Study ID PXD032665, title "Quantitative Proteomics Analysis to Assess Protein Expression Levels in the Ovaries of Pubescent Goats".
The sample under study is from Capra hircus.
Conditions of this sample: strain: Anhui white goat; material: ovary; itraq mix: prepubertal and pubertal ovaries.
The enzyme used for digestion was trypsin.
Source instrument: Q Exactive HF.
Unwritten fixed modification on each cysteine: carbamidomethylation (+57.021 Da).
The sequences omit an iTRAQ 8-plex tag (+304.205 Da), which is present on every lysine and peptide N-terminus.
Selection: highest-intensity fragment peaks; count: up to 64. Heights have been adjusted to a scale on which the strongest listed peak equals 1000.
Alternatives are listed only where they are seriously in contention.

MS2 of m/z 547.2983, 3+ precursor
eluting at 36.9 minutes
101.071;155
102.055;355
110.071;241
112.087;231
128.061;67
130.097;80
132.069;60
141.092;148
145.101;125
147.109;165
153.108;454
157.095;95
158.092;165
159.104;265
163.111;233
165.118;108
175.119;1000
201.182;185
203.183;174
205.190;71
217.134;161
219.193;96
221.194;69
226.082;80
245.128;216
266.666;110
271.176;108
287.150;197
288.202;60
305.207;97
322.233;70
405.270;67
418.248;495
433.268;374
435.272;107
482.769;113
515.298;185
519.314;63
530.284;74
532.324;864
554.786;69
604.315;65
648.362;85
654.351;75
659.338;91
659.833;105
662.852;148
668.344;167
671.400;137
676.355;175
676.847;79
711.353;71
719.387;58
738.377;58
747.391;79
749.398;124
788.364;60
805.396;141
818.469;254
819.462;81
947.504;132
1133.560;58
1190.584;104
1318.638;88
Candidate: QNEEFRPFIR, confident, 99%
PTMs: only the fixed ones
Chemical formula: C67[13C]7H114N21[15N]O20
Monoisotopic mass: 1638.8785 Da
Mass error: -3.3 ppm
Matched intensity: 62%
Observed mass: 1638.873 Da
Order not fixed by the main ion series: N2-E3, F5-R6
Ions assigned: 101.07 is Q immonium, 102.06 is E immonium, 112.09 is R-NH3 immonium, 158.09 is y1-NH3, 175.12 is y1, 217.13 is internal PF-CO, 245.13 is internal PF, 266.67 is y4(2+), 271.18 is y2-NH3, 288.20 is y2, 405.27 is a1, 418.25 is y6(2+), 433.27 is b1, 435.27 is y3, 482.77 is y7(2+), 515.30 is y4-NH3, 519.31 is a2, 530.28 is b2-NH3, 532.32 is y4, 554.79 is b6(2+), 604.32 is y9(2+), 648.36 is a3, 659.34 is b3-NH3, 668.34 is b8-NH3(2+), 671.40 is y5-NH3, 676.36 is b3, 676.85 is b8(2+), 788.36 is b4-NH3, 805.40 is b4, 818.47 is y6-NH3, 947.50 is y7-NH3, 1190.58 is y9-NH3